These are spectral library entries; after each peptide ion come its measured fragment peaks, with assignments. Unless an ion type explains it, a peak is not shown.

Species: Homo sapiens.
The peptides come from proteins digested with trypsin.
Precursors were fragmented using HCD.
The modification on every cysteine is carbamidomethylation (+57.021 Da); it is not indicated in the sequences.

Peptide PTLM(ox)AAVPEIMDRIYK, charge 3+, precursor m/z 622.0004
104.0539; 4 imm. M / 129.1033; 26 y1-H2O
130.0870; 20 y1-NH3 / 136.0764; 15 imm. Y
147.1135; 43 y1 / 169.1346; 9 VP-CO internal
171.1136; 24 a2 / 181.0977; 17 b2-H2O
187.1453; 10 TL-CO internal / 197.1297; 9 VP internal
199.1087; 44 b2 / 215.1402; 7 TL internal
219.0815; 11 M(ox)A internal / 227.1036; 34 PE internal
268.1665; 9 AVP internal / 290.1181; 12 M(ox)AA internal
290.1858; 9 y4²⁺ / 294.1841; 13 b3-H2O
310.1768; 12 y2 / 312.1942; 10 b3
389.1877; 8 M(ox)AAV internal / 459.2301; 19 b4
469.7625; 12 y7²⁺ / 502.2690; 8 a5
530.2665; 27 b5 / 537.3046; 9 b6-CH4SO
573.3095; 7 a6 / 574.3055; 9 y9-NH3²⁺
579.3648; 14 y4 / 582.8105; 82 y9²⁺
601.3050; 42 b6 / 682.3608; 10 b7-H2O
694.3943; 19 y5 / 700.3733; 41 b7
703.3860; 13 y12²⁺ / 776.8974; 12 y13²⁺
825.4294; 40 y6 / 833.4355; 8 y14²⁺
926.4619; 7 b9 / 938.5201; 36 y7
1067.5651; 19 y8 / 1164.6134; 100 y9
1263.6732; 9 y10
ID confidence: 99%

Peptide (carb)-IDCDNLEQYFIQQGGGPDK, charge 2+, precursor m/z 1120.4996
102.0551; 7 imm. E / 120.0809; 29 imm. F
129.1023; 28 a1 / 133.0430; 16 imm. C(cam)
136.0755; 16 imm. Y / 147.1127; 16 y1
157.0969; 17 b1 / 213.0867; 7 PD internal
240.0971; 17 EQ-H2O internal / 242.1497; 7 IQ internal
258.1076; 6 EQ internal / 270.1080; 13 GPD internal
272.1236; 17 b2 / 276.0640; 33 DC internal
359.1918; 18 y3 / 390.1084; 21 CDN internal
391.0906; 29 DCD internal / 416.2128; 28 y4
473.2349; 28 y5 / 505.1341; 39 DCDN internal
530.2564; 100 y6 / 547.1819; 6 b4
640.3099; 9 y7-H2O / 641.2889; 45 y7-NH3
658.3155; 34 y7 / 661.2232; 13 b5
757.2803; 22 b6-NH3 / 768.3634; 18 y8-H2O
769.3482; 48 y8-NH3 / 774.3074; 49 b6
786.3740; 51 y8 / 899.4563; 57 y9
1046.5259; 70 y10 / 1194.4703; 6 b9
1209.5881; 66 y11 / 1320.6222; 22 y12-NH3
1337.6503; 34 y12 / 1466.6868; 44 y13
1579.7695; 11 y14
ID confidence: 99%

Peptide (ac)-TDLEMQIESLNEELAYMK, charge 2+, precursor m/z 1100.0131
104.0533; 6 imm. M / 129.1026; 7 y1-H2O
130.0865; 6 y1-NH3 / 136.0759; 5 imm. Y
147.1130; 13 y1 / 214.1553; 3 QI-CO internal
215.1392; 3 LE-CO internal / 241.0821; 22 b2-H2O
242.1498; 3 QI internal / 243.1342; 35 LE internal
259.0927; 10 b2 / 260.1068; 18 MQ internal
278.1535; 19 y2 / 330.1659; 3 IES internal
354.1661; 54 b3-H2O / 358.1604; 3 DLE internal
371.1386; 8 EMQ-H2O internal / 371.1931; 4 QIE internal
372.1762; 6 b3 / 373.1359; 4 NEE internal
373.1912; 6 MQI internal / 374.1744; 10 LEM internal
389.1492; 9 EMQ internal / 441.2184; 25 y3
483.2091; 100 b4-H2O / 486.2203; 3 LNEE internal
501.2190; 13 b4 / 502.2317; 11 LEMQ internal
512.2545; 25 y4 / 614.2500; 32 b5-H2O
625.3387; 16 y5 / 632.2614; 3 b5
742.3087; 23 b6-H2O / 754.3817; 8 y6
760.3192; 3 b6 / 855.3930; 21 b7-H2O
873.4027; 4 b7 / 883.4252; 7 y7
997.4672; 25 y8 / 1110.5518; 12 y9
1197.5812; 32 y10 / 1308.6184; 5 y11-H2O
1309.6149; 6 y11-H2O iso1 / 1326.6268; 43 y11
1439.7104; 23 y12 / 1550.7480; 7 y13-NH3
1567.7708; 8 y13 / 1698.8082; 5 y14
ID confidence: 99%

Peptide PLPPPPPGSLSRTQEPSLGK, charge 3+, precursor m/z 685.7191
101.0715; 8 imm. Q / 102.0556; 4 imm. E
129.1030; 36 y1-H2O / 130.0870; 18 y1-NH3
147.1135; 38 y1 / 183.1503; 32 a2
204.1355; 12 y2 / 211.1448; 25 b2
317.2202; 11 y3 / 430.2311; 10 y8²⁺
501.3103; 7 y5 / 583.3192; 60 y17³⁺
615.6702; 100 y18³⁺ / 728.8927; 19 y14²⁺
777.4218; 33 y15²⁺ / 825.9485; 76 y16²⁺
874.4785; 29 y17²⁺ / 923.0101; 15 y18²⁺
ID confidence: 99%